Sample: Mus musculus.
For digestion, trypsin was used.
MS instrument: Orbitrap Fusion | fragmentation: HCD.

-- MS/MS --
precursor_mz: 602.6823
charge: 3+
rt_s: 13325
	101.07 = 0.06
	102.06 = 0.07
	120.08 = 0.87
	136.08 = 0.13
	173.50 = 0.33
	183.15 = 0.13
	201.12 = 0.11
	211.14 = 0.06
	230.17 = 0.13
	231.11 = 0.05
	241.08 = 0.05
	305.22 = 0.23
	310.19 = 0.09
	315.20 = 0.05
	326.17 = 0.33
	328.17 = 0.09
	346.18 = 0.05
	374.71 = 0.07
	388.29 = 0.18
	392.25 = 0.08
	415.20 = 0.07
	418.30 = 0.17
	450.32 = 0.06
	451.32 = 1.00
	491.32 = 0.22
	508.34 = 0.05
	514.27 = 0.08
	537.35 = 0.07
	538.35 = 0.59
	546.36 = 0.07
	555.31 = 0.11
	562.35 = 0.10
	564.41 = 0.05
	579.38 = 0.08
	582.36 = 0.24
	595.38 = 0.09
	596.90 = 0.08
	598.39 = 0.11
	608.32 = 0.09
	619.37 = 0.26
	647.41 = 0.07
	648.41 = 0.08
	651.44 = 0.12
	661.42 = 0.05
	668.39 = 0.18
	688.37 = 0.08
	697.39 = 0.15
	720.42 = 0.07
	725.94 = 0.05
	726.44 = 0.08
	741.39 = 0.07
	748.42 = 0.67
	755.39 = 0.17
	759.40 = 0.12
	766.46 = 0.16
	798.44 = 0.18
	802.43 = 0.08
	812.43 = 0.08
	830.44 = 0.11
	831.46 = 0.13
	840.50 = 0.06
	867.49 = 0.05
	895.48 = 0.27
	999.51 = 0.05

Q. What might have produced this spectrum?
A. SPFTVGVAAPLDLSK(+304.21) (high, 99%)

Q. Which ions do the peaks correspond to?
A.
120.08 → immonium F
305.22 → cleaved tag
326.17 → int PLD
328.17 → int PFT-18
346.18 → int PFT
415.20 → b4-18
451.32 → y1
514.27 → b5-18
538.35 → y2
651.44 → y3
688.37 → b7
741.39 → b8-18
759.40 → b8
766.46 → y4
812.43 → b9-18
830.44 → b9